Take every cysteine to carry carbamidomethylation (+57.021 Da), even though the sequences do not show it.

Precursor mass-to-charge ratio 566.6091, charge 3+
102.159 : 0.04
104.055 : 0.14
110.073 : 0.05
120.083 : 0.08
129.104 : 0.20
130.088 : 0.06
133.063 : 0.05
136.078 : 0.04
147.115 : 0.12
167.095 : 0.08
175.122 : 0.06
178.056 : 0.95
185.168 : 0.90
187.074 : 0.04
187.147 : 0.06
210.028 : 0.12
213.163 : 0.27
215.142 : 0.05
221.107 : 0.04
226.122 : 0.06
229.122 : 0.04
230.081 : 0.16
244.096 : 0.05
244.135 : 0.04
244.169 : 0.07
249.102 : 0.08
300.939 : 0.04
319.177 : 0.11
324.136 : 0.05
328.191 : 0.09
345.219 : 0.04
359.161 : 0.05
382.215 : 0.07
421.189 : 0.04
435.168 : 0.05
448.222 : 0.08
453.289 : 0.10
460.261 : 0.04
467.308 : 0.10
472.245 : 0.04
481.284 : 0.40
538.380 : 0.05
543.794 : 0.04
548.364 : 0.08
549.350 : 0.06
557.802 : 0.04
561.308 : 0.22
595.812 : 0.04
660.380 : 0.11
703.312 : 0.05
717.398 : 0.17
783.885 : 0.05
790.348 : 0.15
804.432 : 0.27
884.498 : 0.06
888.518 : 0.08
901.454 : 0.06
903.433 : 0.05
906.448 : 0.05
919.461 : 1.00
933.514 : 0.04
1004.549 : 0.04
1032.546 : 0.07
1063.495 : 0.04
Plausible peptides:
* MGDGFGEASNASDKLAK, probability 0.90
Precursor error: +19.3 ppm; Intensity explained: 10%; Backbone bonds with an ion: 5 of 16; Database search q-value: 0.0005; Protein: DUF3533 domain-containing protein (CNY62_10270, A0A291C051); Location: 177-193
Peak annotations: 104.055 [Imm-M]; 120.083 [Imm-F]; 129.104 [y1-H2O]; 130.088 [y1-NH3]; 147.115 [y1]; 595.812 [y12++]; 783.885 [y16++]; 933.514 [y9]; 1004.549 [y10]

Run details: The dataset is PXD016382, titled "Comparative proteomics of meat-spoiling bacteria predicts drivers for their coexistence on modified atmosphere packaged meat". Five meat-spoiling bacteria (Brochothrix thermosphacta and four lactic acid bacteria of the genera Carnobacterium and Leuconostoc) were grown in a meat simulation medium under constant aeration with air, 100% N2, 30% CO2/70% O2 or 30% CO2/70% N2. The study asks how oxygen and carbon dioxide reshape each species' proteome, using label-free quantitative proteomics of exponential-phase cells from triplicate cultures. Sample conditions: material: bacterial cells; medium: meat simulation medium; time: exponential growth phase. Proteolysis was carried out with trypsin. The peptide ions were fragmented by HCD; the mass spectrometer was Q Exactive HF-X.